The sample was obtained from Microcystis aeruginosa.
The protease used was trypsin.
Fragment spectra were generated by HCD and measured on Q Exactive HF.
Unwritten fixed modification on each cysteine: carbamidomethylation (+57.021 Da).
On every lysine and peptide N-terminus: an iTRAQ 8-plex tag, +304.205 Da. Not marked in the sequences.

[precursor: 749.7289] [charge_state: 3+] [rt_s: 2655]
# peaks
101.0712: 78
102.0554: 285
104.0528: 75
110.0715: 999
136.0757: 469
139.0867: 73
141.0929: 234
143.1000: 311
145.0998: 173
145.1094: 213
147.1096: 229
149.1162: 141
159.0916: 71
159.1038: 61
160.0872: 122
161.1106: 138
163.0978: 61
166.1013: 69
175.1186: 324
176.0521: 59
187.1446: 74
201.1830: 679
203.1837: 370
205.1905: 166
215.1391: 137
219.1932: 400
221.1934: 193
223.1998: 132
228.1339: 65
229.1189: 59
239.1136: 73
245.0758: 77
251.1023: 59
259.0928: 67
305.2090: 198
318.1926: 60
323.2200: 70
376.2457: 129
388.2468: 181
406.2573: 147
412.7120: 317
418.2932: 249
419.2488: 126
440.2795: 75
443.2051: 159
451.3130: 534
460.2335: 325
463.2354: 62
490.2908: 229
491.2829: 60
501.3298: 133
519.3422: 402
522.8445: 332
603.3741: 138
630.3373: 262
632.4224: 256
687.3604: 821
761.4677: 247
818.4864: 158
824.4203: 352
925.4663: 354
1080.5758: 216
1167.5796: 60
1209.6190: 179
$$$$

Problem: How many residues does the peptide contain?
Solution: Residue count: 18.

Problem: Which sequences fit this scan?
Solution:
1. TLIEGFDEITHGGLPMGR - 99%

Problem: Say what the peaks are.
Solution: 110.0715 -> immonium H, 687.3604 -> y7, 519.3422 -> b2, 925.4663 -> y9, 824.4203 -> y8, 460.2335 -> y4, 175.1186 -> y1, 412.7120 -> y8++, 102.0554 -> immonium E, 630.3373 -> y6, 632.4224 -> b3, 761.4677 -> b4, 1080.5758 -> b7, 305.2090 -> cleaved tag, 1209.6190 -> b8, 443.2051 -> y4-NH3, 818.4864 -> b5, 406.2573 -> b1, 215.1391 -> int IT, 501.3298 -> b2-H2O, 245.0758 -> int DE, 104.0528 -> immonium M, 187.1446 -> int IT-CO, 239.1136 -> int TH, 228.1339 -> int GGL, 463.2354 -> y9++, 1167.5796 -> y11

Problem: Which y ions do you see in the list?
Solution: y1, y4, y6, y7, y8, y9 and y11.

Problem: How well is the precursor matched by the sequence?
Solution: m/z (calc) = 749.7297; error = -1.0 ppm.

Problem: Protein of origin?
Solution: Circadian clock oscillator protein KaiC (kaiC, B0JLH3), residues 24 to 41.

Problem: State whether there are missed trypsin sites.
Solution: Missed cleavages: none.